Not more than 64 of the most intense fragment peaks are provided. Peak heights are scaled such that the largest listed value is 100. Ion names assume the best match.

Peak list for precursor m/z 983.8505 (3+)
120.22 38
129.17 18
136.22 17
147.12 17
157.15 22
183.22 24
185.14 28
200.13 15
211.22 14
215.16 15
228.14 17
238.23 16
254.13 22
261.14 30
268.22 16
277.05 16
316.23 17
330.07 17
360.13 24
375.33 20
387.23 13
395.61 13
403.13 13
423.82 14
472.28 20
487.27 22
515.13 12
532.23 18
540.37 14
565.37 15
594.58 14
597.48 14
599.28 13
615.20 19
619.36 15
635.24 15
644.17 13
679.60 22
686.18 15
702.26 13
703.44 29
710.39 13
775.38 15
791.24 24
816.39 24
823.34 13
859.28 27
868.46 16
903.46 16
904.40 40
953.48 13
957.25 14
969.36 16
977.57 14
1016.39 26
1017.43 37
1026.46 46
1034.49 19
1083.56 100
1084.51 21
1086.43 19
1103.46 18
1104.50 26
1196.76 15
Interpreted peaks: 147.12 (y1) | 261.14 (y2) | 487.27 (y4) | 703.44 (y6) | 816.39 (y7) | 1026.46 (y9) | 1083.56 (y10) | 1196.76 (y11) | 1034.49 (b9) | 791.24 (b7-17) | 904.40 (b8-17) | 1017.43 (b9-17) | 1103.46 (b10-18) | 1104.50 (b10-17) | 868.46 (b16-18^2) | 953.48 (b18-18^2) | 599.28 (y5-17 or y11^2) | 120.22 (F immonium) | 1084.51 (y10 M+1)
Match: QPC(cam)AHVDIISPSAFETIGPIISELINK 0.90
Calculated mass: 2948.5317 Da | Cleavages seen: 9 of 26 | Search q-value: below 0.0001 | Measured neutral mass: 2948.530 Da | Order taken from the database: Q1-I9, S10-T16, P19-I20, S22-E23

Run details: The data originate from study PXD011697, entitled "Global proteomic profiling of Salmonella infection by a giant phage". Sample conditions: organism: Salmonella enterica serovar Typhimurium; material: cells; medium: M9CA medium with glucose. Digest: trypsin. MS instrument: Orbitrap Fusion Lumos. The fragment scans are low resolution (about ±0.5 m/z).